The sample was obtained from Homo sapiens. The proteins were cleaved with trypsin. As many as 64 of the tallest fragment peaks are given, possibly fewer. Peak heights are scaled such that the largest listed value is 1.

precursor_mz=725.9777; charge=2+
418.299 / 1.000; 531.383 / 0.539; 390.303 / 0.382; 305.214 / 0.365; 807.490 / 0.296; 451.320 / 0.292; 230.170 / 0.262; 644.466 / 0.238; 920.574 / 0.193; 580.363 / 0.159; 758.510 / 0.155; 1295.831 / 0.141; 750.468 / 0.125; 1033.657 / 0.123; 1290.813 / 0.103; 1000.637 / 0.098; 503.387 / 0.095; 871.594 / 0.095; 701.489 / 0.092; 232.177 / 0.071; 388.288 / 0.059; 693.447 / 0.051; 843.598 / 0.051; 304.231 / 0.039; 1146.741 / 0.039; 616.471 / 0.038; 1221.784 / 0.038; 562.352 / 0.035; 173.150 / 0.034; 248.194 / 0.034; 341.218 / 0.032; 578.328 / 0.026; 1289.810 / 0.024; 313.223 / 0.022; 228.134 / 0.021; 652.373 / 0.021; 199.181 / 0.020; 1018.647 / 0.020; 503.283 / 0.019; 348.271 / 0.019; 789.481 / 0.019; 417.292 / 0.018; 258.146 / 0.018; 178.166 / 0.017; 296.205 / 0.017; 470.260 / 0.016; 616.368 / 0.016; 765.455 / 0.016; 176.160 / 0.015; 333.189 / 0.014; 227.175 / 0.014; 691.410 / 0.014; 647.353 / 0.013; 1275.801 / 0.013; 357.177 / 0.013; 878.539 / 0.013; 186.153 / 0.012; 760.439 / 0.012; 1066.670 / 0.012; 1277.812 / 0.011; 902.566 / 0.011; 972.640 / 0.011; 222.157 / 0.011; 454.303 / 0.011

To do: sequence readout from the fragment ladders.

The precursor, m/z 725.9777 with charge state 2+, has neutral mass 1449.941 Da.

From the C-terminus, the y series, with water plus one proton (19.018) as its origin:
y1 451.320: +432.302 = K(+304.21)
y2 580.363: +129.043 = E
y3 693.447: +113.084 = L/I
y4 750.468: +57.021 = G
y5 807.490: +57.022 = G
y6 920.574: +113.084 = L/I
y7 1033.657: +113.083 = L/I
What remains between the final y ion and the whole peptide (MH+)? 417.29 = L/I with the terminal +304.21

The b series is read from the N-terminus and starts from a proton (1.007):
b1 418.299: +417.292 = L/I with the terminal +304.21
b2 531.383: +113.084 = L/I
b3 644.466: +113.083 = L/I
b4 701.489: +57.023 = G
b5 758.510: +57.021 = G
b6 871.594: +113.084 = L/I
b7 1000.637: +129.043 = E
From the final b ion to the full peptide (MH+, water subtracted): 432.30 = K(+304.21)

The peptide (+304.21)-LILGGLEK(+304.21) is the match, with a theoretical mass of 1449.942 Da. Telling L from I takes more than these masses.

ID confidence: near certain
Labelled peaks: y1 451.320, y2 580.363, y3 693.447, y4 750.468, y5 807.490, y6 920.574, y7 1033.657, b1 418.299, b2 531.383, b3 644.466, b4 701.489, b5 758.510, b6 871.594, b7 1000.637, y2-H2O 562.352, y5-H2O 789.481, y6-H2O 902.566, a1 390.303, a2 503.387, a3 616.471, a6 843.598, a7 972.640, IL-CO internal 199.181, IL internal 227.175, LGG internal 228.134, ILGG internal 341.218, GGLE internal 357.177, cleaved tag 305.214